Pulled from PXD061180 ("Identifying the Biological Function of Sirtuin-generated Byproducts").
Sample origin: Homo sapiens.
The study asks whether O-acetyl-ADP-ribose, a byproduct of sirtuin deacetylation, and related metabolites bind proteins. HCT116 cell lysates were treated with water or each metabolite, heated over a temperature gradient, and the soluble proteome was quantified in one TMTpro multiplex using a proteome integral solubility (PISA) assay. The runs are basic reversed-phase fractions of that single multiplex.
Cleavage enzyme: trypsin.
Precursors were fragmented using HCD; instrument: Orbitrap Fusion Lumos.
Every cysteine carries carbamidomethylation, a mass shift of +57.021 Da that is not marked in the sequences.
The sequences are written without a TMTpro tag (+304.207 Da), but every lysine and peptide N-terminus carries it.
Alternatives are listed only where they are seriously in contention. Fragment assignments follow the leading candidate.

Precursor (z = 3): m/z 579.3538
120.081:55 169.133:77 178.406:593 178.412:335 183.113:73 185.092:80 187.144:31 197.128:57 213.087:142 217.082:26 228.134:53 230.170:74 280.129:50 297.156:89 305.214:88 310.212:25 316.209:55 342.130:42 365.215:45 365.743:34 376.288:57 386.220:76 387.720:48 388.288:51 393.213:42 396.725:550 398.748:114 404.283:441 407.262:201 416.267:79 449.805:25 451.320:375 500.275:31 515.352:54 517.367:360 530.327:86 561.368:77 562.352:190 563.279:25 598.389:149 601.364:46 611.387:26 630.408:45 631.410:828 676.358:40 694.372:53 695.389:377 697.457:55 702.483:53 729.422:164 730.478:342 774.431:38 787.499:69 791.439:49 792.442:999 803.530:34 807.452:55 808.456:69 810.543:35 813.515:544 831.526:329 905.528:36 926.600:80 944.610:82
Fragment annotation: int. PD-CO at 185.092; int. PD at 213.087; int. IN at 228.134; cleaved tag at 305.214; int. PDE at 342.130; a_1 at 376.288; y_4-H2O++ at 387.720; y_4++ at 396.725; b_1 at 404.283; y_1 at 451.320; b_2 at 517.367; y_2-H2O at 562.352; b_3 at 631.410; y_3 at 695.389; a_4 at 702.483; b_4 at 730.478; y_4-H2O at 774.431; y_4 at 792.442; a_5 at 803.530; b_5-H2O at 813.515; b_5 at 831.526; y_5 at 905.528; b_6-H2O at 926.600; b_6 at 944.610
Candidate peptides: {"VINVTLPDEK": 0.99}
Mods: only the fixed ones
Calculated mass: 1735.0377 Da
Share of listed intensity explained: 65%
Cleavages seen: 8 of 9
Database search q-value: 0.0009
Protein match: ATP-dependent RNA helicase DDX1 (DDX1, Q92499)
Position in protein: 587-596
Stretches of unproven order: D8-E9